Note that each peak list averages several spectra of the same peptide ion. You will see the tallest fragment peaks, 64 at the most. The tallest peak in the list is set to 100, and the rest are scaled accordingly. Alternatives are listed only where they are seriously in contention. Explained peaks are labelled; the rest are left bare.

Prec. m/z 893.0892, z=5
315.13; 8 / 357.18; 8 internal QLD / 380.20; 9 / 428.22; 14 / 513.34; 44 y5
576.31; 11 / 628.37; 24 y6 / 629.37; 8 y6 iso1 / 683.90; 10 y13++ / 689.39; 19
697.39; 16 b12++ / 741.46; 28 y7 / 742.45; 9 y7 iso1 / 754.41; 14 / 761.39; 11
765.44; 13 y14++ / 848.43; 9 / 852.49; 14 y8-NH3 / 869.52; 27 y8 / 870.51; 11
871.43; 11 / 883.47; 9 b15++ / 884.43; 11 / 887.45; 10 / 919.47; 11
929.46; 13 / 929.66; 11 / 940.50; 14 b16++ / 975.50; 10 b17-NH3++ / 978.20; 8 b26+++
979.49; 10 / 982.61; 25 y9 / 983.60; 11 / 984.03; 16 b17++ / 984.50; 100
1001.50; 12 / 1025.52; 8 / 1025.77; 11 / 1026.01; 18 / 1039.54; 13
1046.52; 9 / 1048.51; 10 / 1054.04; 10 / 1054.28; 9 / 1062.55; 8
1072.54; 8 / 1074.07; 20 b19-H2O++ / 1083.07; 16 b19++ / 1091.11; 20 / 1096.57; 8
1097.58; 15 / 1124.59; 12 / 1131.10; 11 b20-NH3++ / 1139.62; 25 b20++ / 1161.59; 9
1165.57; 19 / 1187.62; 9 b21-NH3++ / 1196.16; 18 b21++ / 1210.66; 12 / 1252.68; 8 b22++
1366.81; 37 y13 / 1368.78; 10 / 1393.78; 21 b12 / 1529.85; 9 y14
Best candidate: TLVHLTQTKEELPQFNSPTILLAEN[+0.9840]IYPSTVLQLDPAVVK - 0.90
Theoretical neutral mass: 4460.4094 Da
Matched intensity: 47%
Cleavages seen: 15 of 39
Organism: Escherichia coli
Stretches of unproven order: T1-L12, P13-F15, P18-T19, A23-I26, P28-V31, P36-K40

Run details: Taxonomy: Escherichia coli. Ion dissociation was performed by HCD.